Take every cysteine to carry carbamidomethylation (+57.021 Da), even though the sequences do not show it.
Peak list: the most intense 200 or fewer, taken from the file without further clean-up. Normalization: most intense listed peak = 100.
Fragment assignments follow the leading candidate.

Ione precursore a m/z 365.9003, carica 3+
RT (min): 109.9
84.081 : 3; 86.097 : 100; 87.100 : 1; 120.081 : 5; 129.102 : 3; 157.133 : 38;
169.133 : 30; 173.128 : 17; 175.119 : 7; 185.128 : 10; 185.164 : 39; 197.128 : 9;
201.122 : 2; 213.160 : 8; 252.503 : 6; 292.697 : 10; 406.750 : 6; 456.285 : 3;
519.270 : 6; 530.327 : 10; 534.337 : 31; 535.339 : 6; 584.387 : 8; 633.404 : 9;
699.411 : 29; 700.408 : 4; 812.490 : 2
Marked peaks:
  584.39 y5
  292.70 y5++
  699.41 y6 +D
  812.49 y7 +I
  406.75 y7++
  456.29 y8++ +V
  185.13 b2 +AL
  129.10 y1-H2O
  201.12 y2-NH3
  157.13 a2
  185.16 LV-CO internal
  213.16 LV internal
  84.08 Imm-K-NH3
  86.10 Imm-L/I
  87.10 Imm-L/I M+1
  700.41 y6 M+1
First choice: ALVIDIRPAK [0.90]
Mods: none; Precursor error: -1.9 ppm; Share of listed intensity explained: 66%; Backbone bonds with an ion: 4 of 9; Species: Pseudomonas putida; Observed mass: 1094.679 Da; Order not shown by the fragments: A1-L2, I6-K10

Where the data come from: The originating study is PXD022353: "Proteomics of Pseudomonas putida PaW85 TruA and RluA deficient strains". The sample derives from Pseudomonas putida KT2440. Experimental condition: strain: PaW85 (KT2440 isogenic); material: whole cells; genotype: truA deletion; medium: M9 glucose + casamino acids; time: mid-log phase. Peptides were produced with trypsin as the protease. MS/MS acquired on LTQ Orbitrap XL.